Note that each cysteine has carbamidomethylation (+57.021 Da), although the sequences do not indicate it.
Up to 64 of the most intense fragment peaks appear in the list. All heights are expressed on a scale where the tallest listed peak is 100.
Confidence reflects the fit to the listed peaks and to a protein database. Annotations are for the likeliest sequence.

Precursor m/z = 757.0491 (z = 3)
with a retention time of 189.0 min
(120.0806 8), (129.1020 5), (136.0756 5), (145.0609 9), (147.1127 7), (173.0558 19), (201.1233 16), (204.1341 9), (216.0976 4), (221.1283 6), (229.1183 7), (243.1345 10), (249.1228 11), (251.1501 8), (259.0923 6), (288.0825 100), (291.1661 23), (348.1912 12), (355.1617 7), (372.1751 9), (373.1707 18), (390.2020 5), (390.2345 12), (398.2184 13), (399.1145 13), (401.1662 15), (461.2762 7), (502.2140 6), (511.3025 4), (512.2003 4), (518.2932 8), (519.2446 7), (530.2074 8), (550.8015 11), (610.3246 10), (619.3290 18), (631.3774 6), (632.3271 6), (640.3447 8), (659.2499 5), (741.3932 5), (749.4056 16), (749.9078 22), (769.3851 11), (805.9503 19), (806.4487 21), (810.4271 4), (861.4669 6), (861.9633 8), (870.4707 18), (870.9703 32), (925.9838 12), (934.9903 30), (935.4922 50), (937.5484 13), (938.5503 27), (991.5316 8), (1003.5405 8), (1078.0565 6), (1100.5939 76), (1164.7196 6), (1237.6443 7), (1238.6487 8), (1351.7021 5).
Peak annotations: 147.1127 [y1 +K] | 204.1341 [y2 +G] | 291.1661 [y3 +S] | 390.2345 [y4 +V] | 518.2932 [y5 +Q] | 631.3774 [y6 +I] | 1003.5405 [y10] | 1100.5939 [y11 +P] | 550.8015 [y11++] | 1237.6443 [y12 +H] | 619.3290 [y12++] | 749.4056 [y14++ +FL] | 805.9503 [y15++ +I] | 870.4707 [y16++ +E] | 934.9903 [y17++ +E] | 991.5316 [y18++ +L] | 173.0558 [b2 +N(+0.98)G] | 288.0825 [b3 +D] | 401.1662 [b4 +L] | 530.2074 [b5 +E] | 659.2499 [b6 +E] | 129.1020 [y1-H2O] | 610.3246 [y12-H2O++] | 861.4669 [y16-H2O++] | 861.9633 [y16-NH3++] | 925.9838 [y17-H2O++] | 512.2003 [b5-H2O] | 145.0609 [a2] | 373.1707 [a4] | 502.2140 [a5] | 201.1233 [int(DL-CO)] | 229.1183 [int(DL)] | 243.1345 [int(LE)] | 251.1501 [int(LH)] | 259.0923 [int(EE)] | 372.1751 [int(LEE)] | 390.2020 [int(EIF)] | 398.2184 [int(FLH)] | 511.3025 [int(IFLH)] | 519.2446 [int(EEIF)] | 120.0806 [F immonium] | 749.9078 [y14++ 13C] | 806.4487 [y15++ 13C] | 870.9703 [y16++ 13C] | 935.4922 [y17++ 13C] | 1238.6487 [y12 13C]
Peptide matches:
* N(+0.98)GDLEEIFLHPGESVIQVSGK	98%
Mods: deamidation on N1 | Chemical formula: C100H157N25O35 | Theoretical neutral mass: 2268.1274 Da | Mass error: -0.8 ppm | Intensity explained: 82% | Bond coverage: 15 of 20 | Residues the ladder does not order: N1-G2, F8-L9, G12-V15

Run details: The sample: organism: human gut microbiota; material: fecal microbes (stool). The digest was prepared with trypsin. How were the spectra acquired? On Orbitrap Fusion, using HCD.